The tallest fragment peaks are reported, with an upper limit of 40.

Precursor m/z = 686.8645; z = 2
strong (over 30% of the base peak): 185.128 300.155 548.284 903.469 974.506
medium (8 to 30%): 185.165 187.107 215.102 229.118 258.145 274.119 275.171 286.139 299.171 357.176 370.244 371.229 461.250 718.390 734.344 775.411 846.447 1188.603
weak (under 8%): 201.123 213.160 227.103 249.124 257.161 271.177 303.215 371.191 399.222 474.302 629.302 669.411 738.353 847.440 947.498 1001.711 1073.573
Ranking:
1. AIDVAGAGGISWQK - 99%
Modifications: none
Elemental formula: C61H97N17O19
Theoretical neutral mass: 1371.7147 Da
Mass error: -0.2 ppm
Share of listed intensity explained: 82%
Bonds covered: 10 of 13
Protein match: Isopentenyl-diphosphate delta-isomerase (fni, Q8KFR5)
Residues: 218-231
Organism: Chlorobaculum tepidum
Observed mass: 1371.714 Da
Residues the ladder does not order: A1-I2, G9-I10, Q13-K14
Explained peaks: 185.128 (b2), 187.107 (internal-DV-CO), 201.123 (internal-IS), 215.102 (internal-DV), 229.118 (internal-ID), 257.161 (y2-H2O), 258.145 (y2-NH3), 274.119 (internal-SW), 275.171 (y2), 286.139 (internal-DVA), 299.171 (internal-VAGA), 300.155 (b3), 371.229 (a4), 399.222 (b4), 461.250 (y3), 548.284 (y4), 718.390 (y6), 775.411 (y7), 846.447 (y8), 903.469 (y9), 974.506 (y10), 1073.573 (y11), 1188.603 (y12)

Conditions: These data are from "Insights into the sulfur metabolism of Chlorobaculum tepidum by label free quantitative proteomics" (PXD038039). Sample from Chlorobaculum tepidum TLS. Experimental condition: material: whole cell lysate; time: 40 hours post incubation. The protein sample was treated with trypsin for digestion. Fragmented using HCD.